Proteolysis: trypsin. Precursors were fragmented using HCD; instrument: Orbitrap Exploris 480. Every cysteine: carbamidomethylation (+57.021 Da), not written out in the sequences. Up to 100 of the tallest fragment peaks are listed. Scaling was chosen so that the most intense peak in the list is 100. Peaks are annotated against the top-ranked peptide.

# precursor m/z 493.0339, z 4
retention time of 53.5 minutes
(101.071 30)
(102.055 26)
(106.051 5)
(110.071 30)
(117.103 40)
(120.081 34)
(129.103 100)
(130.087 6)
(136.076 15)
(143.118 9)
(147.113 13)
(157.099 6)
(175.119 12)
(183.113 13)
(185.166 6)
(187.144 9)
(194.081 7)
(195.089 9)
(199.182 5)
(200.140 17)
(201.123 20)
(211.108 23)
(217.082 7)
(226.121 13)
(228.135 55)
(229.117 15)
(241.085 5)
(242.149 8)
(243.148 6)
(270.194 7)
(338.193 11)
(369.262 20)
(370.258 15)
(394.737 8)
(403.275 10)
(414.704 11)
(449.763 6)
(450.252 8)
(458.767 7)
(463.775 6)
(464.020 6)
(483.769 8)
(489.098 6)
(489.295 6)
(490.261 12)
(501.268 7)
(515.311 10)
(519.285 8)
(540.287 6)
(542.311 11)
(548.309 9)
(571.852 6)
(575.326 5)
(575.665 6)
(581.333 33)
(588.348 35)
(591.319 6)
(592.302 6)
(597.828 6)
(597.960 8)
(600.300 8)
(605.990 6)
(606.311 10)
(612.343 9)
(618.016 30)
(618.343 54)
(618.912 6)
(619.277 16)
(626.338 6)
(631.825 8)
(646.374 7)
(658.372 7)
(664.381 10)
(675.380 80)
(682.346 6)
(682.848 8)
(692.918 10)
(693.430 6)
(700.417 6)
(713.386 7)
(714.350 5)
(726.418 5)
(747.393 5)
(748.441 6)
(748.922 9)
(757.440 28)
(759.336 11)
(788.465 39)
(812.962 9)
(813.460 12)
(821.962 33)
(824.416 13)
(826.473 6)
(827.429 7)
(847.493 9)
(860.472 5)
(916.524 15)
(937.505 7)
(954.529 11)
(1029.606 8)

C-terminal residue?
The residue is lysine (K).

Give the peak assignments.
147.113  y1 +K
588.348  y5
675.380  y6 +S
338.193  y6^2+
788.465  y7 +I
394.737  y7^2+
916.524  y8 +Q
458.767  y8^2+
1029.606  y9 +L
515.311  y9^2+
571.852  y10^2+ +I
692.918  y12^2+ +NK
757.440  y13^2+ +E
821.962  y14^2+ +E
548.309  y14^3+
581.333  y15^3+ +V
228.135  b2 +VQ
827.429  b7
129.103  y1-H2O
130.087  y1-NH3
449.763  y8-H2O^2+
450.252  y8-NH3^2+
748.441  y13-H2O^2+
748.922  y13-NH3^2+
812.962  y14-H2O^2+
211.108  b2-NH3
200.140  a2
101.071  immonium Q
102.055  immonium E
813.460  y14-H2O^2+ isotope

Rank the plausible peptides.
VQVEENKILQISGERVK
Confidence: very high, 99%

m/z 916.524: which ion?
The identity of the m/z 916.524 peak is y8: the last 8 residues (QISGERVK), charge 1+.